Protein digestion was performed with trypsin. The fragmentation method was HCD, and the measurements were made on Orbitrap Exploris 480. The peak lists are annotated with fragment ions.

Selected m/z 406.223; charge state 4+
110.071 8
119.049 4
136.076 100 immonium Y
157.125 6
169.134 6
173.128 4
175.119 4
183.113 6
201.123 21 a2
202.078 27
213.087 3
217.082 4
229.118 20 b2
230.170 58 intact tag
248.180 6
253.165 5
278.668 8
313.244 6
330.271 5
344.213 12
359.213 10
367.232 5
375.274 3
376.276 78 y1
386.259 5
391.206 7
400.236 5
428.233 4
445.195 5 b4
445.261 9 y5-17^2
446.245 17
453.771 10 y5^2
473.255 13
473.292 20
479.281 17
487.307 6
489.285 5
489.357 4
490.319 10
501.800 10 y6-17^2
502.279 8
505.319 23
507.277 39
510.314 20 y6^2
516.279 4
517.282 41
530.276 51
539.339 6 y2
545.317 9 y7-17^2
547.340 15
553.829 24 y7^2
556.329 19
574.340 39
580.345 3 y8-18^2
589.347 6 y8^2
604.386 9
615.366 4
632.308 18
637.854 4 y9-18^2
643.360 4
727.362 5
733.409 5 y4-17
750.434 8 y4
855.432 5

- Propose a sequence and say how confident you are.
  VETDASLRPNYK[TMT6plex]
How sure: 0.99

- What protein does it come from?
  SPOR domain-containing protein (EG352_15740, A0A1Z3W6K3, Chryseobacterium indologenes), residues 135 to 146 (other genes whose proteins hold it: 4).

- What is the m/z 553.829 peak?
  The peak at m/z 553.829 is the ion y7^2, which here means the last 7 residues (SLRPNYK), charge 2+.